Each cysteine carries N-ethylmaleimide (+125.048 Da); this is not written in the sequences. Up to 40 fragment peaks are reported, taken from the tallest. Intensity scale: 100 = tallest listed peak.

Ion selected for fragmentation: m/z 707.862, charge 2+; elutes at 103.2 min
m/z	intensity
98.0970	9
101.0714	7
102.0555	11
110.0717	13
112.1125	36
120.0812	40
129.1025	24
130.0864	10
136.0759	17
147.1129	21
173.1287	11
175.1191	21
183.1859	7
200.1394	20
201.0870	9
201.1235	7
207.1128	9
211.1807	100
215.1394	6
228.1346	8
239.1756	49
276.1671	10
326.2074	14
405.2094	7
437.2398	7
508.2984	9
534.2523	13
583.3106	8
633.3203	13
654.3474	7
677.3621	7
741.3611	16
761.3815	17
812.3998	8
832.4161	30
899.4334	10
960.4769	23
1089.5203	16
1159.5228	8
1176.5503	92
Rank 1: [Delta:H(2)C(2)]-VLSEQAQVEETR
Probability: 0.80
Close rivals: something unlisted (confidence 0.20)
Measured neutral mass: 1413.709 Da
Annotation: 98.0970: a1, 101.0714: Imm-Q, 102.0555: Imm-E, 173.1287: LS-CO internal, 175.1191: y1, 200.1394: QV-CO internal, 201.1235: LS internal, 211.1807: a2, 228.1346: QV internal, 239.1756: b2, 276.1671: y2, 326.2074: b3, 405.2094: y3, 437.2398: b4-H2O, 534.2523: y4, 583.3106: b5, 633.3203: y5, 654.3474: b6, 761.3815: y6, 832.4161: y7, 960.4769: y8, 1089.5203: y9, 1159.5228: y10-NH3, 1176.5503: y10

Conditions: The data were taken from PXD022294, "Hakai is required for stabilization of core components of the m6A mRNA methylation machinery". Species sampled: Drosophila melanogaster. Experimental condition: strain: S2R+; material: cells; genotype: control knockdown (lacZ dsRNA). Digestion of the proteins employed trypsin. Spectra were acquired by HCD fragmentation; the instrument was Q Exactive Plus.